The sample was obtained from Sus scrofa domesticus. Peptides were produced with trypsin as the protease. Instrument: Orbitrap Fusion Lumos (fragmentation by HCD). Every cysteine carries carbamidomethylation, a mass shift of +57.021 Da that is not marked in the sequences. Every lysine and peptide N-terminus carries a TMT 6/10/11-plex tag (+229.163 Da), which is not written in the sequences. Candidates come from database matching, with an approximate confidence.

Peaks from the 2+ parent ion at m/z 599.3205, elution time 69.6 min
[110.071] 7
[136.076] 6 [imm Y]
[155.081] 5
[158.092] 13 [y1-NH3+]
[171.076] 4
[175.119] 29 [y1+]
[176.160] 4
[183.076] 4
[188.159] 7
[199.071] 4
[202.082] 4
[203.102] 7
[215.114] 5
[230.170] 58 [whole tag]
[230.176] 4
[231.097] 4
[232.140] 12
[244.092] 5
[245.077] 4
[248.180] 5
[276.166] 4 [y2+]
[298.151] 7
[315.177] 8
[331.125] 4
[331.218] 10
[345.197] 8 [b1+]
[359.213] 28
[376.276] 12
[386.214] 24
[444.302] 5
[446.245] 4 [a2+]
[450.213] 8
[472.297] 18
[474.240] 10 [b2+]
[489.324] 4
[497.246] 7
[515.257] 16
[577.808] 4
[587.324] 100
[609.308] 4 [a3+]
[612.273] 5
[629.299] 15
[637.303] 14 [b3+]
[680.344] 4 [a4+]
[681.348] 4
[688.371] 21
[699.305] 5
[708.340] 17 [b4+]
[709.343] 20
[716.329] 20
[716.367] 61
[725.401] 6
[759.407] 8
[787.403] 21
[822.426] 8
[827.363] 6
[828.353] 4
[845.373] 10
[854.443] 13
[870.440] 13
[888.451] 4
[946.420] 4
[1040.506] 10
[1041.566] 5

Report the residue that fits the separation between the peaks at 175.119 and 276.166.
A gap of 101.047 fits threonine (T), residue mass 101.048.

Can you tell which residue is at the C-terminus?
Arginine, i.e. R.

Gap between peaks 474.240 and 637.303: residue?
A residue mass of 163.063, that of tyrosine (Y), matches the observed gap of 163.063.

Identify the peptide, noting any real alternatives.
{"DEYALTTR": "99%"}
Likely also present: ELDEATESNEAM(+15.99)GR (3+, m/z 599.61): 232.140 y2+; 450.213 y4+; 472.297 b2+; 587.324 b3+; 716.367 b4+; 787.403 b5+; 888.451 b6+